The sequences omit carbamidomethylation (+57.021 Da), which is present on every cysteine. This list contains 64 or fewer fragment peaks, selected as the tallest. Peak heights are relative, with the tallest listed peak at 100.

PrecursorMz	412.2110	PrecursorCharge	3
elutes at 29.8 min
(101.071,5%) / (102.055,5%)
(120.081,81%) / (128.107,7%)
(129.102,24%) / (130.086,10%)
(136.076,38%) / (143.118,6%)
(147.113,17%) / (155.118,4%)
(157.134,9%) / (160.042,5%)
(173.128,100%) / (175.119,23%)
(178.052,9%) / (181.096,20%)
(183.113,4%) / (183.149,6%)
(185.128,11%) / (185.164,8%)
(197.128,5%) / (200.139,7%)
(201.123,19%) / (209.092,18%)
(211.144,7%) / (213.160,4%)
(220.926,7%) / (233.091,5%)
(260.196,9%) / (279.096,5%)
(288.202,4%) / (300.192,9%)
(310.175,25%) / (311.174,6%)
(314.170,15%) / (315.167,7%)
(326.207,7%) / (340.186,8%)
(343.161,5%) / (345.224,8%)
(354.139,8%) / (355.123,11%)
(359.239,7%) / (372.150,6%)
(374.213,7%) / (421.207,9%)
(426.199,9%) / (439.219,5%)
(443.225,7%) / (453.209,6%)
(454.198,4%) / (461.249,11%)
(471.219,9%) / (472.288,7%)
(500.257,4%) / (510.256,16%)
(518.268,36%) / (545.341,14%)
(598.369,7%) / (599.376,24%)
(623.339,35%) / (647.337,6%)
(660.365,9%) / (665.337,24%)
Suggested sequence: QGADVVFGSAQR
Probability correct: 0.99
Molecular formula: C52H83N17O18; Calculated monoisotopic mass: 1233.6102 Da; Precursor mass error: +0.8 ppm; Explained intensity: 30%; Backbone bonds with an ion: 7 of 11; Residues the ladder does not order: Q1-D4, A10-Q11
Ion assignments:
| m/z | ion |
|---|---|
| 120.081 | imm F |
| 518.268 | y5+ |
| 665.337 | y6+ |
| 175.119 | y1+ |
| 314.170 | internal-DVV |
| 355.123 | b4-NH3+ |
| 461.249 | y4+ |
| 471.219 | b5+ |
| 354.139 | b4-H2O+ |
| 374.213 | y3+ |
| 443.225 | a5+ |
| 453.209 | b5-H2O+ |
| 372.150 | b4+ |
| 343.161 | internal-GADV |
| 101.071 | a1+ |
| 500.257 | y5-H2O+ |

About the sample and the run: Protein cleavage by trypsin. MS used: Q Exactive.